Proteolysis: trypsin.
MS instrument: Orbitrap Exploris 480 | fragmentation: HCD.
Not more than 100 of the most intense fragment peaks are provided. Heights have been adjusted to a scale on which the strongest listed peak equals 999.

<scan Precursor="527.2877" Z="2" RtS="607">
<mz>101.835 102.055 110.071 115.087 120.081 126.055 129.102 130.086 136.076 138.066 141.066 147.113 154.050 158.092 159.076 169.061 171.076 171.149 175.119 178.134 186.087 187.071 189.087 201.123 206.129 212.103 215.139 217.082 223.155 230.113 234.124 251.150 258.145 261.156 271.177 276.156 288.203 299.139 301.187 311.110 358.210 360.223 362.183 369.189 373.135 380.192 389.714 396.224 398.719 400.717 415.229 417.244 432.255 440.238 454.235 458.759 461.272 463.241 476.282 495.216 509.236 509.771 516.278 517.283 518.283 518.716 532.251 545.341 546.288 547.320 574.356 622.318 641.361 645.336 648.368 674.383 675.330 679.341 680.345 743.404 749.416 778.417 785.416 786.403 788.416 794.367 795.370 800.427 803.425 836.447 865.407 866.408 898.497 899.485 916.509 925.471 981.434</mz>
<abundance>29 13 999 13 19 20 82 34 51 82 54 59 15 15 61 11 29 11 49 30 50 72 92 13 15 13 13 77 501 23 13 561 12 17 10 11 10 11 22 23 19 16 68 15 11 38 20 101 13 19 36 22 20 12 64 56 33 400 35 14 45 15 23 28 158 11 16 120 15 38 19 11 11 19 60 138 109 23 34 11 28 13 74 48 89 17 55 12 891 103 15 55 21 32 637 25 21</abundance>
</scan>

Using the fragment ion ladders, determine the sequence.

Precursor (2+) at m/z 527.2877: neutral mass 1052.561 Da.

Reading from the C-terminal end, the y series starts at water plus a proton (19.018):
y1 147.113: +128.095 = K
y2 276.156: +129.043 = E
y3 432.255: +156.099 = R
y4 545.341: +113.086 = L/I
y5 674.383: +129.042 = E
y6 803.425: +129.042 = E
y7 916.509: +113.084 = L/I
Step from the last y ion to MH+: 137.06 = H

b ladder as read from the N-terminus, with a proton (1.007) as the base:
b2 251.150: +250.143 = tentatively H + L/I, order unknown
b3 380.192: +129.042 = E
b4 509.236: +129.044 = E
b5 622.318: +113.082 = L/I
b6 778.417: +156.099 = R
Last b ion to MH+ minus water: 257.14 = tentatively E + K, or R + T, order unknown

The matching sequence is HLEELREK, which has a calculated mass of 1052.561 Da. Telling L from I takes more than these masses.

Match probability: 0.99
Fragment matches: imm H 110.071, y6 803.425, y7 916.509, b2 251.150, a2 223.155, prec-H2O^2+ 518.283, y5 674.383, y4 545.341, y1-H2O 129.102, y6-H2O 785.416, b3-H2O 362.183, b7^2+ 454.235, y1 147.113, y7^2+ 458.759, y6-NH3 786.403, b4 509.236, b3 380.192, y3-NH3 415.229, y1-NH3 130.086, y7-NH3 899.485, y7-H2O 898.497, b6^2+ 389.714, y3 432.255, b6 778.417, imm E 102.055, y2-H2O 258.145, y2 276.156, b5 622.318